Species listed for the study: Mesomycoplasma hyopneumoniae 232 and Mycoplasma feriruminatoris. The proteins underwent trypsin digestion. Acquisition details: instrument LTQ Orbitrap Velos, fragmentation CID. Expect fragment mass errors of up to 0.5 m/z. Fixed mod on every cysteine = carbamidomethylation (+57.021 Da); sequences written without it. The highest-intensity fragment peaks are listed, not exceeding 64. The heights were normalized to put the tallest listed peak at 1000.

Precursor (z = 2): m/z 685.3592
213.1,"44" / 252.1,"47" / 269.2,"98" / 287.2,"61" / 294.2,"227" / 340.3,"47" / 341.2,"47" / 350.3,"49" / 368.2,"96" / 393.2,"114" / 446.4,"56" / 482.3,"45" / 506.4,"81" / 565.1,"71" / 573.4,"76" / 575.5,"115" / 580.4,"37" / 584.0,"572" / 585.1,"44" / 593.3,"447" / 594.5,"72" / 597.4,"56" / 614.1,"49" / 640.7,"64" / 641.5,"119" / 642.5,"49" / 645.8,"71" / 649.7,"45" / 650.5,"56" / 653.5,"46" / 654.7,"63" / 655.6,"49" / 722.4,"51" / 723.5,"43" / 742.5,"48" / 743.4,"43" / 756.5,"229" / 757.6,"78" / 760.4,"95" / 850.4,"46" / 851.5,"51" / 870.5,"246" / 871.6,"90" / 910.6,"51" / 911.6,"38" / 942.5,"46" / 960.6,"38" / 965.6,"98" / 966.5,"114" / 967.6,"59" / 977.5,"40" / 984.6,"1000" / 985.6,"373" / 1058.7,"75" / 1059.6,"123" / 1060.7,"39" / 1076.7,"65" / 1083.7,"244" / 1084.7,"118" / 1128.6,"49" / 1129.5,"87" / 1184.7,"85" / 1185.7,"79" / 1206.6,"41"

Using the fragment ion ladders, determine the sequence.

Precursor m/z 685.3592, charge 2+, neutral mass 1368.704 Da.

The y series goes from the C-terminus, and its starting value is water plus a proton (19.018):
y2 294.2: +275.2 = a gap consistent with C(+57.02) + D, or F + K/Q, or K/Q + M(+15.99)
y3 393.2: +99.0 = V
y4 506.4: +113.2 = L/I
y5 593.3: +86.9 = S
y6 756.5: +163.2 = Y
y7 870.5: +114.0 = N
y8 984.6: +114.1 = N
y9 1083.7: +99.1 = V
y10 1184.7: +101.0 = T
Step from the last y ion to MH+: 185.0 = a gap consistent with A + N, or G + K/Q

The b ladder begins at 1.007 (a proton) and is read from the N-terminus:
b? 287.2: +286.2 = a gap that this step does not resolve
b? 977.5: +690.3 = a gap that this step does not resolve
b? 1076.7: +99.2 = V
The last b ion falls 275.0 short of MH+ minus water, which corresponds to a gap consistent with C(+57.02) + D, or F + K/Q, or K/Q + M(+15.99)

Result: <185.0>TVNNYSLV<275.2>, incomplete where a mass is shown. I and L are not distinguished.

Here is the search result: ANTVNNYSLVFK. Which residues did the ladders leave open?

AN weighs 185.080, for the gap of 185.0.
FK weighs 275.163, for the gap of 275.2.
Total: 1368.704 Da calculated, 1368.704 Da from the precursor.

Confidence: high
Fragment matches: b3-H2O 269.2; b3 287.2; y2 294.2; b4-H2O 368.2; y3 393.2; b5-H2O 482.3; y4 506.4; y10-H2O^2 584.0; y5 593.3; y5 iso1 594.5; b6-NH3 597.4; y6 756.5; y6 iso1 757.6; b7-NH3 760.4; y7 870.5; y7 iso1 871.6; y8-H2O 966.5; b9 977.5; y8 984.6; y8 iso1 985.6; b10-H2O 1058.7; b10-NH3 1059.6; b10-NH3 iso1 1060.7; b10 1076.7; y9 1083.7; y9 iso1 1084.7; y10 1184.7; y10 iso1 1185.7; b11-NH3 1206.6